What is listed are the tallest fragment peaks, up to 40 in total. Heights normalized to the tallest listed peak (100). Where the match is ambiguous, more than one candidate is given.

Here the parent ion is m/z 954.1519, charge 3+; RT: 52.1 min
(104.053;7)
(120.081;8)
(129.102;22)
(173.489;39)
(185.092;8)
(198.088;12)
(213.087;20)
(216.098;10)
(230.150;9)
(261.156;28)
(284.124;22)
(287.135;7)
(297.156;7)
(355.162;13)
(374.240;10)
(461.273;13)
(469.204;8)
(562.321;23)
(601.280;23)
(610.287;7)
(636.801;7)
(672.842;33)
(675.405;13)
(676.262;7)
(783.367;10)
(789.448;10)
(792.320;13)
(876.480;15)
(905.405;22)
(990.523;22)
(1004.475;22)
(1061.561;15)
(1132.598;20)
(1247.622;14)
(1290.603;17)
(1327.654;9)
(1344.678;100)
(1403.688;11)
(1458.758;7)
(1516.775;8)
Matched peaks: y3 (261.156), y4 (374.240), y5 (461.273), y6 (562.321), y7 (675.405), y8 (789.448), y9 (876.480), y10 (990.523), y11 (1061.561), y12 (1132.598), y13 (1247.622), y14 (1344.678), y14^2 (672.842), b2 (230.150), y1-H2O (129.102), y14-NH3 (1327.654), b12-NH3^2 (601.280), b13-NH3^2 (636.801), int PD-CO (185.092), int NT-H2O (198.088), int PD (213.087), int NT (216.098), int PDA (284.124), int NTA (287.135), int PDAA (355.162), int PDAAN (469.204), immonium M (104.053)
Proposed peptide: TKNGDSGMLVNTALLPDAANSNITSIGGK via the M+1 peak, fairly high
Modifications: none | Cleavages seen: 13 of 28 | Precursor neutral mass: 2859.434 Da (M+1 peak)

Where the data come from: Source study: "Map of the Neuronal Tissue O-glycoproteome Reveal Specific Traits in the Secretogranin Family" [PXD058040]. The sample derives from Homo sapiens. Enzyme used for proteolysis: trypsin. Fragmentation: HCD; instrument: Orbitrap Fusion.